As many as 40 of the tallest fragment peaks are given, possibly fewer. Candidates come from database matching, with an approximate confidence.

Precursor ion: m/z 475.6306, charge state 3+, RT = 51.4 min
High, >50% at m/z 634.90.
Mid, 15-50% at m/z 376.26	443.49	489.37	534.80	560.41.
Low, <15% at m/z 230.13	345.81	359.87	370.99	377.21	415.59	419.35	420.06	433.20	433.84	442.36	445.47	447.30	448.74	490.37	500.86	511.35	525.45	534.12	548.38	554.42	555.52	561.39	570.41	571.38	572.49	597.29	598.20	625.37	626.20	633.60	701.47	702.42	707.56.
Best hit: [TMT6plex]-RQGFFALK[TMT6plex]
Estimated confidence: confident
PTMs: a TMT 6/10/11-plex tag on the N-terminus and a TMT 6/10/11-plex tag on K8
Formula: C62[13C]8H111N15[15N]2O14
Backbone bonds with an ion: 5 of 7
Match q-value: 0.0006
Protein: Acyl-coenzyme A dehydrogenase (PCAL00307_LOCUS9103, A0A7S3ZTP2)
Stretches of unproven order: R1-G3
Assignments:
  376.26 y1+
  489.37 y2+
  560.41 y3+
  433.20 b5++
  554.42 b3-NH3+
  377.21 y1+ isotope
  490.37 y2+ isotope
  525.45 b7++
  707.56 y4+
  561.39 y3+ isotope
  359.87 b4++
  571.38 b3+

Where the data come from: Sample species: Pelagomonas calceolata. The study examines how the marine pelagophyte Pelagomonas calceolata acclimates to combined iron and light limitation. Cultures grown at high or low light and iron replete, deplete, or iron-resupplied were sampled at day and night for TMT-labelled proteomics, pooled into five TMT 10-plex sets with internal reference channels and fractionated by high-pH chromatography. Sample conditions: strain: CCMP1756; material: cells; medium: Aquil synthetic seawater; mixed conditions: iron replete, deplete and resupply at high and low light, day and night, plus pooled reference; fraction: 4. Proteins were digested with trypsin. The instrument was LTQ Orbitrap Velos, and the fragmentation method was CID. Fragment masses are of low resolution, good to about 0.5 m/z.